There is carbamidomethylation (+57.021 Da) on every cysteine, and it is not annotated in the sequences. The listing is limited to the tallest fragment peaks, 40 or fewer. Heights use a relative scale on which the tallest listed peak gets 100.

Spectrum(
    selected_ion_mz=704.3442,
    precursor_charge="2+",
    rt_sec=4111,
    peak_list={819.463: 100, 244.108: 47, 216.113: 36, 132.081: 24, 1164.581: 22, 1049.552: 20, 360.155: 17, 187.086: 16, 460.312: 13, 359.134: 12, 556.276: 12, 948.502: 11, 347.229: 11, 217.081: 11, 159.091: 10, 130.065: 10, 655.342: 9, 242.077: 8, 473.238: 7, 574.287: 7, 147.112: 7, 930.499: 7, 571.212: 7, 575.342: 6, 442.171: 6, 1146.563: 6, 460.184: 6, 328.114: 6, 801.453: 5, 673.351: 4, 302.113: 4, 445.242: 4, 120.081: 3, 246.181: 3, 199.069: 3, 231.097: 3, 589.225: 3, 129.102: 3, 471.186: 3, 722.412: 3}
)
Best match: GWDTEPFDLTVK
Estimated confidence: 99%
Lower-ranked matches: nothing close
PTMs: none
Molecular formula: C65H94N14O21
Precursor error: +1.5 ppm
Explained intensity: 81%
From protein: Peptidase M20 dimerisation domain-containing protein (SMACR_06937, A0A8S8ZS56)
Location: 165-176
Taxon: Sordaria macrospora
Observed mass: 1406.674 Da
Termini: one end was not made by the enzyme
Stretches of unproven order: G1-W2
Peaks accounted for: [(120.081, "imm(F)"), (129.102, "y1-18"), (147.112, "y1"), (159.091, "imm(W)"), (216.113, "a2"), (217.081, "int. DT"), (231.097, "int. TE"), (244.108, "b2"), (246.181, "y2"), (302.113, "int. WD"), (347.229, "y3"), (359.134, "b3"), (360.155, "int. PFD"), (442.171, "b4-18"), (460.184, "b4"), (460.312, "y4"), (473.238, "int. PFDL"), (571.212, "b5-18"), (574.287, "int. PFDLT"), (575.342, "y5"), (589.225, "b5"), (673.351, "int. PFDLTV"), (722.412, "y6"), (801.453, "y7-18"), (819.463, "y7"), (930.499, "y8-18"), (948.502, "y8"), (1049.552, "y9"), (1146.563, "y10-18"), (1164.581, "y10")]

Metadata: The sample comes from Sordaria macrospora. The sample was digested using trypsin.